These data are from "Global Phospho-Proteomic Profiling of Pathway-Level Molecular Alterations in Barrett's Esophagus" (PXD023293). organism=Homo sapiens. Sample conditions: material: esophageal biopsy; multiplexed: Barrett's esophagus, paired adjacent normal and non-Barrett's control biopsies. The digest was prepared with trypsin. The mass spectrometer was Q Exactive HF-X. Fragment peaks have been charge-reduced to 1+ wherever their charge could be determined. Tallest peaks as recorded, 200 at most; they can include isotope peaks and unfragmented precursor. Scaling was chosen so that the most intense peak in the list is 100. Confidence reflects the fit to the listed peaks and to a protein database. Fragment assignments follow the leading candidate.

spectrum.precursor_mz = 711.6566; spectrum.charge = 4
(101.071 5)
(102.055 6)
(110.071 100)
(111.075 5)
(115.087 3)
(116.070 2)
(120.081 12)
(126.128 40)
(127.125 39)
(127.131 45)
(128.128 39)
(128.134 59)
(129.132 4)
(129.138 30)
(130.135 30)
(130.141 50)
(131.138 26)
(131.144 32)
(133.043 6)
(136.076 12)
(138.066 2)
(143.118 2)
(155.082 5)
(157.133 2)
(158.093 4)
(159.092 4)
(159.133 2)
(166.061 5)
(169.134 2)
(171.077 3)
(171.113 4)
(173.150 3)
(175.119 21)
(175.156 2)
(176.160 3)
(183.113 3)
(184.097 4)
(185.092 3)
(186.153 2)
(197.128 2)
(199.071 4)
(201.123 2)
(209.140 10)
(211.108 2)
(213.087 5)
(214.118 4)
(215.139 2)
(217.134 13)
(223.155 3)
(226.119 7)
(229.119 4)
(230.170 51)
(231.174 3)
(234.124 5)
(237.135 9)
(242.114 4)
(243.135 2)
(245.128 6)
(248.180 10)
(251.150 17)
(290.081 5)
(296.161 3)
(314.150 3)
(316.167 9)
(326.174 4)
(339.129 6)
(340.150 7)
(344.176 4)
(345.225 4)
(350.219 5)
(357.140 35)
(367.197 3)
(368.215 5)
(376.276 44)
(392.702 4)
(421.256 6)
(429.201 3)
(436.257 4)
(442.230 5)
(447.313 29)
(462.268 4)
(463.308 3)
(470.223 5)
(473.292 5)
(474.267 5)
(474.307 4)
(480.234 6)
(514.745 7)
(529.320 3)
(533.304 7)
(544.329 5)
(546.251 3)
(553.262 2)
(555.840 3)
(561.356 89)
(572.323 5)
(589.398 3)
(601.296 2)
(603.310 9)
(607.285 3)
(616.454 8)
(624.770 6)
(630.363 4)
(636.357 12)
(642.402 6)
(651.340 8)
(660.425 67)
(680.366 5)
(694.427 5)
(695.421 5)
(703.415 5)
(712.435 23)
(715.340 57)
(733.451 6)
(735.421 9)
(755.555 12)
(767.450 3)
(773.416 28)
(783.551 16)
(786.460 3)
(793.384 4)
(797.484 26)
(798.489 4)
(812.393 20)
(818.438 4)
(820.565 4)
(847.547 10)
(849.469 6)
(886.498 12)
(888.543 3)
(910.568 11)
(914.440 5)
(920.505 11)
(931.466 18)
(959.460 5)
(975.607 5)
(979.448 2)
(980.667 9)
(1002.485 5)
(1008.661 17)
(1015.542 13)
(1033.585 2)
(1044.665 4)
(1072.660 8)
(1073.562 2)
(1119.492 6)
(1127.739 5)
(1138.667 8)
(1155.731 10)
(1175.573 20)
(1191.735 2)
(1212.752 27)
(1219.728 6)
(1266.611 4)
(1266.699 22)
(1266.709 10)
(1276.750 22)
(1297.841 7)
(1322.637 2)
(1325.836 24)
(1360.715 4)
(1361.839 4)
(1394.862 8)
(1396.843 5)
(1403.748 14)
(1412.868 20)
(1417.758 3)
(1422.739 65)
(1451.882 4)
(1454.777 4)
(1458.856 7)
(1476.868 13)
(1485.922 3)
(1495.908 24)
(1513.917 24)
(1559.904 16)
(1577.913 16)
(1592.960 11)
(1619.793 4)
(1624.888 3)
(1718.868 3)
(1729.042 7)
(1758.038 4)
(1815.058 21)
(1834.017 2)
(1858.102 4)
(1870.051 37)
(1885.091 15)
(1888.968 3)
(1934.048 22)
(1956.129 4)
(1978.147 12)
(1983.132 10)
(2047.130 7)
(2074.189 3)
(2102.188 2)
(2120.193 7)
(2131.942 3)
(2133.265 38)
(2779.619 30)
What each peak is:
101.071: imm(Q)
110.071: imm(H)
111.075: imm(H) M+1
120.081: imm(F)
126.128: tag reporter
127.125: tag reporter
127.131: tag reporter
128.128: tag reporter
128.134: tag reporter
129.132: tag reporter
129.138: tag reporter
130.135: tag reporter
130.141: tag reporter
131.138: tag reporter
131.144: tag reporter
230.170: intact tag
231.174: intact tag M+1
242.114: PGS internal
350.219: LHV internal
357.140: PGSD internal
376.276: y1
447.313: y2
470.223: PGSDL internal
544.329: y3-NH3
561.356: y3
607.285: PGSDLH internal
630.363: b7-NH3²⁺
660.425: y4
695.421: b8²⁺
783.551: b3-CH4SO
797.484: y5
798.489: y5 M+1
847.547: b3
910.568: y6
1008.661: b5-CH4SO
1044.665: a5
1072.660: b5
1155.731: b6-CH4SO
1191.735: a6
1212.752: b7-CH4SO
1219.728: b6
1266.699: y10
1276.750: b7
1325.836: b8-CH4SO
1412.868: b9-CH4SO
1454.777: y12
1458.856: b9-H2O
1476.868: b9
1513.917: b10-CH4SO
1559.904: b10-H2O
1577.913: b10
1624.888: y14
1870.051: b14-CH4SO
1934.048: b14
1983.132: b15-CH4SO
2047.130: b15
2120.193: b16-CH4SO
Sequence: [TMT6plex]-M[Oxidation]K[TMT6plex]LPQFGISTPGSDLHVNAK[TMT6plex], 0.99
Modifications: a TMT 6/10/11-plex tag on the N-terminus, oxidation on M1, a TMT 6/10/11-plex tag on K2 and a TMT 6/10/11-plex tag on K20; Elemental formula: C119[13C]12H214N29[15N]3O35S; Calculated monoisotopic mass: 2842.5984 Da; Matched intensity: 55%; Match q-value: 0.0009; From protein: Neuroblast differentiation-associated protein AHNAK (AHNAK, Q09666); Location: 5406-5425; Precursor neutral mass: 2842.597 Da